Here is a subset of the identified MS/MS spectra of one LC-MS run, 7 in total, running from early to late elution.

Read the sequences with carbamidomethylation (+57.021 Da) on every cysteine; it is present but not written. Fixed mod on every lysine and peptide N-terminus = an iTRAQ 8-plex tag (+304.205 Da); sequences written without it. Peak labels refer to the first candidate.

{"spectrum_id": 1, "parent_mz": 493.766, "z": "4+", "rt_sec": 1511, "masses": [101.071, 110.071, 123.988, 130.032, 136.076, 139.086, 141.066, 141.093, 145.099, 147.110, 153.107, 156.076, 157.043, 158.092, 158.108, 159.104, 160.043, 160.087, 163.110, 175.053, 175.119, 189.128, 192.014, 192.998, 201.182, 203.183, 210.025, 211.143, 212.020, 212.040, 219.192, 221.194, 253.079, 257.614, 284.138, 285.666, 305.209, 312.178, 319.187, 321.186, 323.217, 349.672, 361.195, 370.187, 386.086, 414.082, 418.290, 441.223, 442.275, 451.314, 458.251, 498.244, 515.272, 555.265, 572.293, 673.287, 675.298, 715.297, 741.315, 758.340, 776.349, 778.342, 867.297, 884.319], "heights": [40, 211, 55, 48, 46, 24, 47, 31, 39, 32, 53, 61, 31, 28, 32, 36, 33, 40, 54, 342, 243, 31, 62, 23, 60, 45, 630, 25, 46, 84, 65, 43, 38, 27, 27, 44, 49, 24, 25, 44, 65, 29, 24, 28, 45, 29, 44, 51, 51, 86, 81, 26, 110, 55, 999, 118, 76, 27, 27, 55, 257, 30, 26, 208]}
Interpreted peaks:
imm Q	101.071
imm H	110.071
y1-NH3+	158.092
y1+	175.119
b2++	285.666
y2+	312.178
b3++	321.186
y3+	441.223
b1+	442.275
y5-NH3+	675.298
Interpretation: HQAVLAEINNHEHR
Posterior probability: 0.90

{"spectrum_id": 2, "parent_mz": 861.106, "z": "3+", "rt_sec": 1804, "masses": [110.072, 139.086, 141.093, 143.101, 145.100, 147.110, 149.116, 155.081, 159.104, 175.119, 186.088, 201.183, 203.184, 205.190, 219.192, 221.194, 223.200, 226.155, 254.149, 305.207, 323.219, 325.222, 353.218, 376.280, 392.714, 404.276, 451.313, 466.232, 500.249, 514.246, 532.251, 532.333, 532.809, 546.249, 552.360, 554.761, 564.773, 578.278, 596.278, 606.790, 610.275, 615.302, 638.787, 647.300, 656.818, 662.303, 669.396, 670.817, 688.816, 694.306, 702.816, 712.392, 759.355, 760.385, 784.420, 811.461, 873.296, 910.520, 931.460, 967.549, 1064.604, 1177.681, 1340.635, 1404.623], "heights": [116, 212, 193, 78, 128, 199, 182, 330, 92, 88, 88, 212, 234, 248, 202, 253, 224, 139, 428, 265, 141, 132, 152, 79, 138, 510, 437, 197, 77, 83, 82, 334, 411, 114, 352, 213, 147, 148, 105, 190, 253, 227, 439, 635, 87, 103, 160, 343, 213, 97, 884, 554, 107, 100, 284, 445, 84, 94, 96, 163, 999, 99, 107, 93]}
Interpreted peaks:
imm H	110.072
internal PG	155.081
internal QG	186.088
internal PGV	254.149
internal PGVV	353.218
a1+	376.280
b4++	392.714
b1+	404.276
y1+	451.313
b5++	466.232
b2+	532.333
y7++	532.809
b6++	546.249
y2+	552.360
b7++	610.275
b8++	638.787
b3+	669.396
b9-NH3++	694.306
b9++	702.816
y3+	712.392
b10++	759.355
b4+	784.420
y4+	811.461
y5+	910.520
b5+	931.460
y6+	967.549
y7+	1064.604
y8+	1177.681
b9+	1404.623
Interpretation: VQHDM[+15.9949]CQGQLPGVVCTK
Posterior probability: 0.99

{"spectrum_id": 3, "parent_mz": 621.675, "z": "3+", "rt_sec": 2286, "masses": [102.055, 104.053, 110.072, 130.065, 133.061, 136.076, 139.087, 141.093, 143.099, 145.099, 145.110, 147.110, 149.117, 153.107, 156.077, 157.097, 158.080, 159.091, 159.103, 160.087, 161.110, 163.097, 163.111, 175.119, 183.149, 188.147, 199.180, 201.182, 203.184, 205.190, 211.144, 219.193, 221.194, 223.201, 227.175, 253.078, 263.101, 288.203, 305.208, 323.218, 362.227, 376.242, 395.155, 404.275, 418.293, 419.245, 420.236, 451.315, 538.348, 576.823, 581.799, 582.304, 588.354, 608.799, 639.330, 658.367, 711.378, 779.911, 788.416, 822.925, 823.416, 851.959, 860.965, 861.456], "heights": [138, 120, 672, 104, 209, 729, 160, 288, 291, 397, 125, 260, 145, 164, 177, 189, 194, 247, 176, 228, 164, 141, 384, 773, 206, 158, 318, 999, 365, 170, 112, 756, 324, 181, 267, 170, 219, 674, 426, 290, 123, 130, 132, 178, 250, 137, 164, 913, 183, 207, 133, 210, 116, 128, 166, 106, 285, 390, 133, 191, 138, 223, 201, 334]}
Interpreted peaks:
imm E	102.055
y1+	175.119
y2+	288.203
b5++	576.823
y8++	658.367
y5+	711.378
b8-NH3++	779.911
b8++	788.416
Interpretation: NEGKDFFEIR
Posterior probability: 0.90

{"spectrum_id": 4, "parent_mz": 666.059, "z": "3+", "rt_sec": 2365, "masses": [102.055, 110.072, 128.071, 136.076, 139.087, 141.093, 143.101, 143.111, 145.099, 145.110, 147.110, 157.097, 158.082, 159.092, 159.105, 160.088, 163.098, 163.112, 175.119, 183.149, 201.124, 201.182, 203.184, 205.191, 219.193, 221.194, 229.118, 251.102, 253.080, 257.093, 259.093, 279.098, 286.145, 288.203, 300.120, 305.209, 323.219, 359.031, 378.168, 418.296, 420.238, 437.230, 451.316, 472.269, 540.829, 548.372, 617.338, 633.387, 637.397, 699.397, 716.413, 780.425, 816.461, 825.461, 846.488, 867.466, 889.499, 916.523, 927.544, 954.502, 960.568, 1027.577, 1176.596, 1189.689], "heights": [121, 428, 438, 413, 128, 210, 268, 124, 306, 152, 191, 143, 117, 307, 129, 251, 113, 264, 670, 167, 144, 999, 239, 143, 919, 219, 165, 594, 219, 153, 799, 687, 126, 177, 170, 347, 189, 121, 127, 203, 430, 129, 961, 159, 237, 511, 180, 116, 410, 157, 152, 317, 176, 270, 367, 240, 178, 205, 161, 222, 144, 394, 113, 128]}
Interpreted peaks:
y1+	175.119
b1+	420.238
b4++	540.829
y6+	617.338
y7+	716.413
y9+	916.523
Interpretation: DIKDTVVGSLGQR
Posterior probability: 0.90

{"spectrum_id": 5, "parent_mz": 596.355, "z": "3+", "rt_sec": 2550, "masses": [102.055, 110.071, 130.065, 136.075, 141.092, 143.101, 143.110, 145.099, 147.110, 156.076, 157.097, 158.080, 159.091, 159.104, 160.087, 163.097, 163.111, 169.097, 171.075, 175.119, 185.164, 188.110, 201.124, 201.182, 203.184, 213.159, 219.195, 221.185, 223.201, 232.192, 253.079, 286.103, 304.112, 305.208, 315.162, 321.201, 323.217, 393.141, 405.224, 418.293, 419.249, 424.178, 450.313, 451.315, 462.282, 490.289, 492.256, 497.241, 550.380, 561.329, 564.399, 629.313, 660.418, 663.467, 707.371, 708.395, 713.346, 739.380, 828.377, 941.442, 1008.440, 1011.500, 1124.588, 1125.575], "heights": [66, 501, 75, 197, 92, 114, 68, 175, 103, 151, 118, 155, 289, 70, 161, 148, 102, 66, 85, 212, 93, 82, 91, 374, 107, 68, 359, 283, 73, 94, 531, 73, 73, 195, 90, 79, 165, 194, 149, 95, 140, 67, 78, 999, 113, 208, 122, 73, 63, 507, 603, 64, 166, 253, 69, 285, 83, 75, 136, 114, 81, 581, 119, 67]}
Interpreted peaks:
internal TSD-H2O	286.103
internal TSD	304.112
tag ion	305.208
b1+	419.249
y1+	451.315
b2+	490.289
b3+	561.329
y2+	564.399
y3+	663.467
b4+	708.395
b7+	1011.500
b8+	1124.588
Interpretation: NAAFTSDIVLK
Posterior probability: 0.99

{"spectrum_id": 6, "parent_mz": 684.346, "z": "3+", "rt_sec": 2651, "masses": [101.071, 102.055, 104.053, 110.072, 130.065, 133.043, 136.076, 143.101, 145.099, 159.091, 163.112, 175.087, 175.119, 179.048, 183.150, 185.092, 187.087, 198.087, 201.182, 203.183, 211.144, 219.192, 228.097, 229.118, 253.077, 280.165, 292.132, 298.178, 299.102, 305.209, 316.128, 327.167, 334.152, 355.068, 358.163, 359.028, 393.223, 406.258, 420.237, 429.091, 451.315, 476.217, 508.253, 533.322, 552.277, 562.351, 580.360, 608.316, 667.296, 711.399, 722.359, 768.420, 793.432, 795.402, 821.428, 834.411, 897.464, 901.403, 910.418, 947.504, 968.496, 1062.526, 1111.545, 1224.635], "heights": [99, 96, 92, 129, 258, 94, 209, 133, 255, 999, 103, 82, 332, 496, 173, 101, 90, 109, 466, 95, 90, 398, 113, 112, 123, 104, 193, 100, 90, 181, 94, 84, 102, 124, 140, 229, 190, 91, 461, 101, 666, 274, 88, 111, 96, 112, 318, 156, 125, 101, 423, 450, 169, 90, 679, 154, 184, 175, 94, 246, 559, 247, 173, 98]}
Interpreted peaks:
imm E	102.055
imm M	104.053
imm W	159.091
b1+	406.258
y1+	451.315
y2-H2O+	562.351
y2+	580.360
b3+	608.316
y3+	711.399
b5+	722.359
y4+	768.420
a6+	793.432
b6+	821.428
y5+	897.464
b7+	968.496
Interpretation: TSDGGVFWEGMEK
Posterior probability: 0.99

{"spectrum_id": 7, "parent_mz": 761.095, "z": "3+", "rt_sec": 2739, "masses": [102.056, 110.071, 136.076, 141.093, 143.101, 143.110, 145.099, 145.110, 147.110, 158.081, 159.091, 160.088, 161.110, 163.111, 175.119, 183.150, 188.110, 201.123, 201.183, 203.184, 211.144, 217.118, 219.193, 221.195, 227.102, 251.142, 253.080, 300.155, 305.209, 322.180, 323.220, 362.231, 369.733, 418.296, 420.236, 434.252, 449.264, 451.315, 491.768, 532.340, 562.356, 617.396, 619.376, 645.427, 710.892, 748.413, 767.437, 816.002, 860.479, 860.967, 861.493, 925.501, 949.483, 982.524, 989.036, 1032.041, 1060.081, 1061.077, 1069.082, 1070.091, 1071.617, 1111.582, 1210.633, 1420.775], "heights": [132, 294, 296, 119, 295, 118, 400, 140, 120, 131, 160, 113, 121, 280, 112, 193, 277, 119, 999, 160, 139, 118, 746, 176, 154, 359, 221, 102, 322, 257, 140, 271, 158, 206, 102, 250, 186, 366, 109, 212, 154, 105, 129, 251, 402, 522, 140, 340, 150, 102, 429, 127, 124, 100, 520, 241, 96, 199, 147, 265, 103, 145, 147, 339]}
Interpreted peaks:
imm E	102.056
internal LGE	300.155
tag ion	305.209
b1+	362.231
y3++	369.733
y4++	434.252
b2+	449.264
y1+	451.315
y5++	491.768
b3+	562.356
b4+	619.376
y9++	710.892
b5+	748.413
y10++	767.437
y12++	860.479
b6+	861.493
y5+	982.524
b8+	1071.617
y6+	1111.582
y7+	1210.633
y9+	1420.775
Interpretation: GSLGELPIVEDEMRK
Posterior probability: 0.99

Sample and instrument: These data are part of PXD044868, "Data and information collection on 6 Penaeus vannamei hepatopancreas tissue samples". Biological source: Penaeus vannamei. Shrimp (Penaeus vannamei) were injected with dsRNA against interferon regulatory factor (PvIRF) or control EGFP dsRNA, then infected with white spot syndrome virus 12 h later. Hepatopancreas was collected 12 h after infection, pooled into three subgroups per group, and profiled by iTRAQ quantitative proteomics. Recorded for this sample: material: hepatopancreas; treatment: white spot syndrome virus infection; time: 12 h post infection. Digestion protease: trypsin. The data come from Q Exactive HF.